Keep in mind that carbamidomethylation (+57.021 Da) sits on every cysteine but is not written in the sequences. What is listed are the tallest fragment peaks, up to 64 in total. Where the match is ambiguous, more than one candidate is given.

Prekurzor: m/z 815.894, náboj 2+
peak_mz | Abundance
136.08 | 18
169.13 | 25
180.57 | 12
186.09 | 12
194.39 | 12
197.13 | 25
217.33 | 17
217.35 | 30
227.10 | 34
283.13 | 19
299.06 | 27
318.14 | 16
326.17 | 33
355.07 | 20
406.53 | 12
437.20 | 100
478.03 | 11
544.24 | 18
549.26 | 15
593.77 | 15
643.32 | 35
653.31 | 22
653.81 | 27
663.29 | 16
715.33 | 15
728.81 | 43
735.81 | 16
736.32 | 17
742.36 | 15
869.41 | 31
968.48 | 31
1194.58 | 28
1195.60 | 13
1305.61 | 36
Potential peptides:
1. VPEPGCTKVPEPGYT (90%)
Modifications: only the fixed ones
Explained intensity: 61%
Cleavages seen: 5 of 14
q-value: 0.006
Observed mass: 1629.773 Da
Assignments: 437.20 -> y4, 1305.61 -> y12, 643.32 -> int PGCTKV, 227.10 -> int PE, 326.17 -> b3, 869.41 -> b8, 968.48 -> b9, 1194.58 -> b11, 653.81 -> y12++ M+1, 197.13 -> b2, 169.13 -> a2, 653.31 -> y12++, 544.24 -> int PEPGY, 136.08 -> imm(Y), 318.14 -> int PGY, 663.29 -> y6

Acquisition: Digestion: trypsin. The mass spectrometer was Q Exactive HF.